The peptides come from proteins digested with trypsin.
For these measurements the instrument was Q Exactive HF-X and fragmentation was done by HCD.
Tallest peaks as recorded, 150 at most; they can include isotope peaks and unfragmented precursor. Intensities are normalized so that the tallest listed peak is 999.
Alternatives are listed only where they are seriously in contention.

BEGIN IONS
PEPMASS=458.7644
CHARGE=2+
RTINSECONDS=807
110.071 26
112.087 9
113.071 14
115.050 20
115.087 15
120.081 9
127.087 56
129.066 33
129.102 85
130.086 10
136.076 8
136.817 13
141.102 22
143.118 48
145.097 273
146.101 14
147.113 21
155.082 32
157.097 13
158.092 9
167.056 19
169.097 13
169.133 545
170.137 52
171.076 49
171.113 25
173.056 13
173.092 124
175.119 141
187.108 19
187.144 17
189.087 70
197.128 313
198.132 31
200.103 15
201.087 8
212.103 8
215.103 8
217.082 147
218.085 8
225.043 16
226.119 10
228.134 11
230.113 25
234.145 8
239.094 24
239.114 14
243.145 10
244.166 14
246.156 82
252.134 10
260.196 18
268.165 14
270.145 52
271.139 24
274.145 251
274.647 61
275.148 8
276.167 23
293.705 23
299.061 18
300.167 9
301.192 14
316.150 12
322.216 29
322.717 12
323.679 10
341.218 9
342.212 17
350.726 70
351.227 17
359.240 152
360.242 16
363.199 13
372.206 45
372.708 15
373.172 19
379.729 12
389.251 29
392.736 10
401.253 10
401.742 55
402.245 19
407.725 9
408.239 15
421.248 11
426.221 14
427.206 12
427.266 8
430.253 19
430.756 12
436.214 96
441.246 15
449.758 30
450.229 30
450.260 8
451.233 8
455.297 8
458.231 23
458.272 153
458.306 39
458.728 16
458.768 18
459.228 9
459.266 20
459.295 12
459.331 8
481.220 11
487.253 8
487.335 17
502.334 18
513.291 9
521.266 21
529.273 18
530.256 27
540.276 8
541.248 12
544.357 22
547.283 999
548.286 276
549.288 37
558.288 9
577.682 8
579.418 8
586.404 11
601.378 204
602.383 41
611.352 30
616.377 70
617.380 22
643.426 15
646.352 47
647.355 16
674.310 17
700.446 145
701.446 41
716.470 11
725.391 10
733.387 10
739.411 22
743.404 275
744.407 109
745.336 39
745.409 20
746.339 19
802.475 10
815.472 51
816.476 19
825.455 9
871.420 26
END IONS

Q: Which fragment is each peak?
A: 112.087 imm R-NH3, 158.092 y1-NH3, 175.119 y1, 189.087 a2, 217.082 b2, 218.085 b2+i, 246.156 y2, 301.192 y4^2, 316.150 b3, 342.212 y3-NH3, 350.726 y5^2, 351.227 y5^2+i, 359.240 y3, 360.242 y3+i, 408.239 y6^2, 427.266 internal-K(gg)IA, 449.758 p-H2O^2, 450.260 p-H2O^2+i, 455.297 internal-VK(gg)I, 540.276 b4-H2O, 558.288 b4, 601.378 y4, 602.383 y4+i, 700.446 y5, 701.446 y5+i, 815.472 y6, 816.476 y6+i

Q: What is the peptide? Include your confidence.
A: TDVK(gg)IAR
Probability correct: 99%

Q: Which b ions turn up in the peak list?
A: b2, b3 and b4.

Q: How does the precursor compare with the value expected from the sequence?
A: The error is +0.5 ppm, given a calculated m/z of 458.7642.